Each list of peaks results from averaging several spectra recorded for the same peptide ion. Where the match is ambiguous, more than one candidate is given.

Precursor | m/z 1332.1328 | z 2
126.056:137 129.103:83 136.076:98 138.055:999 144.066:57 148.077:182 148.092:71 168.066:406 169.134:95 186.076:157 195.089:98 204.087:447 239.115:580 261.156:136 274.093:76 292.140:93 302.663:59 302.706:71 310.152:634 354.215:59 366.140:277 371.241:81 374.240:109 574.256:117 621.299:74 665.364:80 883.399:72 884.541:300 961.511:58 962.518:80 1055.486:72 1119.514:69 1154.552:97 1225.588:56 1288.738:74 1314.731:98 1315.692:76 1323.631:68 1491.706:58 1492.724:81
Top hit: THAPVDFDTAVASTI(+31.99)TSHDAGYINK, probability 90%
Mods: dioxidation on I15 | Monoisotopic mass: 2662.2511 Da | Bond coverage: 10 of 24 | Order not fixed by the main ion series: T1-H2, P4-D6, F7-D8, T9-A10, S13-D19, A20-Y22, N24-K25
Peak labels: 129.103: y1-H2O, 136.076: Y immonium, 239.115: b2, 261.156: y2, 292.140: b3-H2O, 310.152: b3, 374.240: y3, 574.256: internal PVDFD, 621.299: b6, 665.364: y6, 883.399: b8, 1055.486: b10, 1154.552: b11, 1225.588: b12, 1323.631: precursor-NH3 2+, 1491.706: y14-H2O, 1492.724: y14-H2O isotope

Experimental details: Taxon: Escherichia coli. The technique used to fragment the peptides was HCD.